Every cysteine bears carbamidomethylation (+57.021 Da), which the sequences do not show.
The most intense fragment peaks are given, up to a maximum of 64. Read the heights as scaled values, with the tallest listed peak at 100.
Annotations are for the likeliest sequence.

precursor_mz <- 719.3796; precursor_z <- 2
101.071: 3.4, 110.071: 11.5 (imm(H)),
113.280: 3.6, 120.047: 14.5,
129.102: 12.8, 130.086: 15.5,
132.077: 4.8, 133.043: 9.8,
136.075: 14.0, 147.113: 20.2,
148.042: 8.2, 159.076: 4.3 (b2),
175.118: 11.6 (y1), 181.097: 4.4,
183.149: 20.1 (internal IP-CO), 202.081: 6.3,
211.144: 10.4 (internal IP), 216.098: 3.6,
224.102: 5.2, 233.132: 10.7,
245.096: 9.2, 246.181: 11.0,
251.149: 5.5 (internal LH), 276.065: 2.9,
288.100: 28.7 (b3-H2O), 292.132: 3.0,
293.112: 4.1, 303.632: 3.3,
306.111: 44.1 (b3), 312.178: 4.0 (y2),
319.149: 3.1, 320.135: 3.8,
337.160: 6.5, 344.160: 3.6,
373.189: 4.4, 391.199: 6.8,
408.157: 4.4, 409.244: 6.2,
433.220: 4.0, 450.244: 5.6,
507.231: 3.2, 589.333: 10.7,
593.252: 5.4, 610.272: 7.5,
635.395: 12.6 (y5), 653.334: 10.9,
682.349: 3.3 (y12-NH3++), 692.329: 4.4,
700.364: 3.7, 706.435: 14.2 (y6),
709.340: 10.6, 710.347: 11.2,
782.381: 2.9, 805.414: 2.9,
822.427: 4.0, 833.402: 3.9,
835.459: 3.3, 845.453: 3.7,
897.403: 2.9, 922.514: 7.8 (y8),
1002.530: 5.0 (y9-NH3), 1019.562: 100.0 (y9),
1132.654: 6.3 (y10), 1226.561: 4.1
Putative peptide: GTM[+15.9949]IPSEAPLLHR [99%]
Precursor error: +0.0 ppm
Bond coverage: 8 of 12
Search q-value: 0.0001
From protein: Large ribosomal subunit protein uL24m (MRPL24, Q96A35)
Species: Homo sapiens
Neutral mass: 1436.745 Da
Residues whose order the peaks leave open: G1-T2, S6-E7, P9-L11

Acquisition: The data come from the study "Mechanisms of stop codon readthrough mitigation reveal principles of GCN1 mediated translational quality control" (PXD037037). The study covers Caenorhabditis elegans and Homo sapiens. Proteolytic enzyme: trypsin. Instrument: Q Exactive HF (fragmentation by HCD).